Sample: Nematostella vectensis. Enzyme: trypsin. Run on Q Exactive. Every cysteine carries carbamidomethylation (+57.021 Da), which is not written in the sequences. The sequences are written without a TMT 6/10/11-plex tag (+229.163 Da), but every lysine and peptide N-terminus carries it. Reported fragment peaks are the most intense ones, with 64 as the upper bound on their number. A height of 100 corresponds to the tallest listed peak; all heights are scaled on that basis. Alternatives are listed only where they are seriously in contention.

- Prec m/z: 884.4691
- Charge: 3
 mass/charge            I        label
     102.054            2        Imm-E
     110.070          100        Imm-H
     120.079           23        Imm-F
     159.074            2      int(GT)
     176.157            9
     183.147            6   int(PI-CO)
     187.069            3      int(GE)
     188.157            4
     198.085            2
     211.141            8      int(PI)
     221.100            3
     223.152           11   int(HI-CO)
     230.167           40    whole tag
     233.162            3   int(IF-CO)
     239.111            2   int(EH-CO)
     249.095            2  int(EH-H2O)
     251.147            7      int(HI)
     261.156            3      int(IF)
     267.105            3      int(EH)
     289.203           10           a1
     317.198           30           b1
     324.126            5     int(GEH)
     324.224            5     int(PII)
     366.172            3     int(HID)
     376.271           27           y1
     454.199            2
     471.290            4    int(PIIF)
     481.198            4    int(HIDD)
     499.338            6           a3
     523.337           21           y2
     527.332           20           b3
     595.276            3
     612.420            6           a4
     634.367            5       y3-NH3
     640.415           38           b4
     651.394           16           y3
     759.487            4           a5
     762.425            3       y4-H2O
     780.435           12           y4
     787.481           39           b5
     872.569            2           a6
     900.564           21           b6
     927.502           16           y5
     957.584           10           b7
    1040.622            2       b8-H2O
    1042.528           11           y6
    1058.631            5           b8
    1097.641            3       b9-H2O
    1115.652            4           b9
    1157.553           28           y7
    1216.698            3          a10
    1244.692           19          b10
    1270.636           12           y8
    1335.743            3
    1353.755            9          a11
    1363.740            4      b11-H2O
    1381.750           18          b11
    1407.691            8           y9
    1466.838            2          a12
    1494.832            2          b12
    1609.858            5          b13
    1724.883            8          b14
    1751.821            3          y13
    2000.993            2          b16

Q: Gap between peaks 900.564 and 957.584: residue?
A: gap=57.020; residue=glycine (G); residue mass=57.021

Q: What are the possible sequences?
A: SPIIFIGTGEHIDDFEQFK
Chance of being right: 0.99